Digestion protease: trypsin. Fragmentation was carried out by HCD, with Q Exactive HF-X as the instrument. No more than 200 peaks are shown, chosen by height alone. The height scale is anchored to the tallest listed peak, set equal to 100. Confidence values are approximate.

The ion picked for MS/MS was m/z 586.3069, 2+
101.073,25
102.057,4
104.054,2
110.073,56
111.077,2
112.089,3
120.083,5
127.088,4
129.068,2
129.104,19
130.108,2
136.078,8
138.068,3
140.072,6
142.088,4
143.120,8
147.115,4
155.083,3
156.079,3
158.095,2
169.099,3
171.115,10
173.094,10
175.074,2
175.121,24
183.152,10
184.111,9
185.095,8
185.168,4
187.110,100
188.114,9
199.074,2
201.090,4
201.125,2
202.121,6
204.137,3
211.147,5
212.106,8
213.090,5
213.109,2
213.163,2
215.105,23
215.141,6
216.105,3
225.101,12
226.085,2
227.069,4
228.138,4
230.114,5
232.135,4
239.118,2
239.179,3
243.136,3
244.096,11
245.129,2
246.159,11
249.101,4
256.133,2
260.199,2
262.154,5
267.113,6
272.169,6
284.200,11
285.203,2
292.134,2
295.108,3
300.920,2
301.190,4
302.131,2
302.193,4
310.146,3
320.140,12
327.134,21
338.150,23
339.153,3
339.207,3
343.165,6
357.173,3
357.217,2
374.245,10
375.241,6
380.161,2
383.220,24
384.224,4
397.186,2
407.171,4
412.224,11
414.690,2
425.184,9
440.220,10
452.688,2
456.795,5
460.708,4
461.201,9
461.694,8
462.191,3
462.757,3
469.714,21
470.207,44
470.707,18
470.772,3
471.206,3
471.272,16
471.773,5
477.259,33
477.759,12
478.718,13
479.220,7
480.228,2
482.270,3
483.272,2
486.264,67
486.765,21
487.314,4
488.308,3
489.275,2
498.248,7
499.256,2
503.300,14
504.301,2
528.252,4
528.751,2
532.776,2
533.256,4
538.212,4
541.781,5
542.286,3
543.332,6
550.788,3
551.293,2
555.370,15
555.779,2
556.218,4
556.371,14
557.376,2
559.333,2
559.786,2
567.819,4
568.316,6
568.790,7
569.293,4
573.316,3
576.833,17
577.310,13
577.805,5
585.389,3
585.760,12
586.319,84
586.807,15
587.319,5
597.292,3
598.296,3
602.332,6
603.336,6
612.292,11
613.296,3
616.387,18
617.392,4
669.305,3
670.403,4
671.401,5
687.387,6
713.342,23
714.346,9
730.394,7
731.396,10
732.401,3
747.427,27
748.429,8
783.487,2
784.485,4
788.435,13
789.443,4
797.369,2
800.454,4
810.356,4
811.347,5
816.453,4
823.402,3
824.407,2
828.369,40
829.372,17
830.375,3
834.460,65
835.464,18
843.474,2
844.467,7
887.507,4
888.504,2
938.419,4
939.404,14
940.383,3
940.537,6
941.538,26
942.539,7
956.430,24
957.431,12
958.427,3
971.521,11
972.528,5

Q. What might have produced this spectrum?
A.
* AEHSMIQLSR (confident, 99%)

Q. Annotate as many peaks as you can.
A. 101.073 is imm(Q); 102.057 is imm(E); 104.054 is imm(M); 110.073 is imm(H); 111.077 is imm(H)+i; 112.089 is imm(R-NH3); 158.095 is y1-NH3; 173.094 is a2; 175.121 is y1; 201.090 is b2; 245.129 is y2-NH3; 262.154 is y2; 320.140 is b3-H2O; 338.150 is b3; 339.153 is b3+i; 375.241 is y3; 397.186 is a4; 407.171 is b4-H2O; 425.184 is b4; 477.259 is y8-H2O²⁺; 477.759 is y8-H2O²⁺+i; 486.264 is y8²⁺; 486.765 is y8²⁺+i; 503.300 is y4; 504.301 is y4+i; 538.212 is b5-H2O; 541.781 is y9-H2O²⁺; 542.286 is y9-H2O²⁺+i; 550.788 is y9²⁺; 551.293 is y9²⁺+i; 616.387 is y5; 617.392 is y5+i; 669.305 is b6; 730.394 is y6-NH3; 747.427 is y6; 748.429 is y6+i; 797.369 is b7; 816.453 is y7-H2O; 834.460 is y7; 835.464 is y7+i; 971.521 is y8; 972.528 is y8+i

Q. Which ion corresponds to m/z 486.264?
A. mz=486.264; ion=y8²⁺; description=the last 8 residues (HSMIQLSR), charge 2+

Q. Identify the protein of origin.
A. D-2-hydroxyacid dehydrogenase (KII88_01700, A0AB35FX83, Leuconostoc gelidum), residues 107 to 116 (not unique: other genes encoding it, 1).

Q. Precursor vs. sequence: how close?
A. Referenced to the computed m/z of 586.2980, the error is +15.1 ppm.